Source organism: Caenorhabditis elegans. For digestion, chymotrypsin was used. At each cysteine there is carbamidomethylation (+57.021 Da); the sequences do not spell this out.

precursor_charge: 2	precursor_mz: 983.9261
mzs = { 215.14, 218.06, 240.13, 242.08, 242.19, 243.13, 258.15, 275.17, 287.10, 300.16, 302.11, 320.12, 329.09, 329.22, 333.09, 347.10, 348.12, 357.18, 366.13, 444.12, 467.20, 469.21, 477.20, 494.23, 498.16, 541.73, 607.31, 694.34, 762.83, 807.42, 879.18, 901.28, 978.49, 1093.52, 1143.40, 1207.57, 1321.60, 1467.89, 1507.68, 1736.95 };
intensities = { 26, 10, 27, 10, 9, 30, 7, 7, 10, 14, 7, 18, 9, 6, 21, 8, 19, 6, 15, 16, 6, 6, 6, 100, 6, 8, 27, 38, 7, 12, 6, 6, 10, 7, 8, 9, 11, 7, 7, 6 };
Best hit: LEGCDANNDGNISIKEW[Dioxidation] (strong, 90%)
Modified residues: dioxidation on W17; Mass error: +0.1 ppm; Bonds covered: 12 of 16; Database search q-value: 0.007; Protein match: SPARC (ost-1, P34714); Residues: 233-249; Species: Caenorhabditis elegans; Measured neutral mass: 1965.838 Da; Residues the ladder does not order: L1-E2, D5-A6, G10-N11, E16-W17
Fragment matches: 366.13 y2; 494.23 y3; 607.31 y4; 694.34 y5; 807.42 y6; 978.49 y8; 1093.52 y9; 1207.57 y10; 1321.60 y11; 1507.68 y13; 243.13 b2; 300.16 b3; 348.12 y2-H2O; 477.20 y3-NH3; 1143.40 b11-NH3; 215.14 a2; 218.06 int. GC; 240.13 int. KE-H2O; 242.19 int. IK; 258.15 int. KE; 287.10 int. NDG; 329.09 int. EGC-H2O; 329.22 int. SIK; 333.09 int. GCD; 347.10 int. EGC